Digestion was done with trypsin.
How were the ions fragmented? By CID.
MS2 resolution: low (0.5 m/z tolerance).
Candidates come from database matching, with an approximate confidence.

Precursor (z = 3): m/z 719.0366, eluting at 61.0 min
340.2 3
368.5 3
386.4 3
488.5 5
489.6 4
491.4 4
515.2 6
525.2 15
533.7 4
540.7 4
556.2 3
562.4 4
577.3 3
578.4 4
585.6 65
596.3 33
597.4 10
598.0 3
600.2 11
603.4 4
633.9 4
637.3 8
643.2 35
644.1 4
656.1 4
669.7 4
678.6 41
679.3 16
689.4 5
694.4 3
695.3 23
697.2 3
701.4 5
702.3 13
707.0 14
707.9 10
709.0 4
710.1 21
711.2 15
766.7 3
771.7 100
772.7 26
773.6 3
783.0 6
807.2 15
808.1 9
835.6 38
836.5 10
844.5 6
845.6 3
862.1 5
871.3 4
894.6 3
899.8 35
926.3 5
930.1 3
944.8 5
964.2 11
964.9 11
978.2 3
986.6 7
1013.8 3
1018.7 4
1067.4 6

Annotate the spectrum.
603.4 [y5], 844.5 [y7 +LK], 585.6 [y10²⁺ +PEV], 678.6 [y12²⁺ +AD], 771.7 [y14²⁺ +VS], 807.2 [y15²⁺ +A], 835.6 [y16²⁺ +G], 899.8 [y17²⁺ +Q], 600.2 [y17³⁺], 964.2 [y18²⁺ +E], 871.3 [b9], 986.6 [b10 +D], 340.2 [b3-H2O], 525.2 [b5-H2O], 596.3 [b6-H2O], 695.3 [b7-H2O], 643.2 [y11²⁺ or y18³⁺], 597.4 [b6-H2O isotope], 845.6 [y7 isotope]

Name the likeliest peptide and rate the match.
EVEQGAVSADPEVLKDLAER (very high)

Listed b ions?
b9 and b10.

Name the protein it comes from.
Isoleucine--tRNA ligase (ileS, A0A1M6B3W7, Butyrivibrio fibrisolvens), residues 383 to 402.

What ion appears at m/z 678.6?
m/z 678.6 is due to y12²⁺, that is, the last 12 residues (ADPEVLKDLAER), charge 2+.